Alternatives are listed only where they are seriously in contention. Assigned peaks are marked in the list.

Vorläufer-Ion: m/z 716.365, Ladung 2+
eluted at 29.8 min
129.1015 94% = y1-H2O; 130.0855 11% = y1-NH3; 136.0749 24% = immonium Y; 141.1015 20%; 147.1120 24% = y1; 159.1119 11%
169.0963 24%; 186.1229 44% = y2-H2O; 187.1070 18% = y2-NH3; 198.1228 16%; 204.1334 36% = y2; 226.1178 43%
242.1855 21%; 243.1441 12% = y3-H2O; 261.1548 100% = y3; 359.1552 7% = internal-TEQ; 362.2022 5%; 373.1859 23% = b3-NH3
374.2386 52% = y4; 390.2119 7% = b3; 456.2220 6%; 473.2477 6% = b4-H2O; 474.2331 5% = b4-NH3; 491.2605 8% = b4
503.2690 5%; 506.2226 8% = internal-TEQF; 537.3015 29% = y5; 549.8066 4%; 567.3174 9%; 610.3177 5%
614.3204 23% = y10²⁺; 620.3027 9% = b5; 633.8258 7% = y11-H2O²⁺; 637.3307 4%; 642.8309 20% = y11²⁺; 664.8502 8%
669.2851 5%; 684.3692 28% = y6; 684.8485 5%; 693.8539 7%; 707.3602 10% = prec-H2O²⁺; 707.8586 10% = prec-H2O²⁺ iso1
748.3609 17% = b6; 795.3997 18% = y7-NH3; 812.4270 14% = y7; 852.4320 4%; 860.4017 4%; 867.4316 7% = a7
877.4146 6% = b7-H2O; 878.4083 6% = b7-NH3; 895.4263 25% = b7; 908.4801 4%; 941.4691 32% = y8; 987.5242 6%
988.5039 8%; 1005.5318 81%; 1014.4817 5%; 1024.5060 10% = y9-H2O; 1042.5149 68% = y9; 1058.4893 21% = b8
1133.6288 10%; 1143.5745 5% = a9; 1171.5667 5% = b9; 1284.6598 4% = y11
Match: FGK[+57.0215]TEQFYLGGK
Confidence: fairly high, 90%
Modifications: carbamidomethylation on K3
Formula: C67H98N16O19
Cleavages seen: 11 of 11
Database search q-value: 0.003
Protein match: Porin (Fjoh_1779, A5FJ03)
Location: 394-405
Protein's organism: Flavobacterium johnsoniae
Measured neutral mass: 1430.715 Da
Order not shown by the fragments: none

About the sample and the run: organism=Flavobacterium johnsoniae UW101. Recorded for this sample: strain: UW101; extract: SDS-PAGE gel bands, trypsin digest. Digestion protease: trypsin. Data were collected on Orbitrap Fusion Lumos.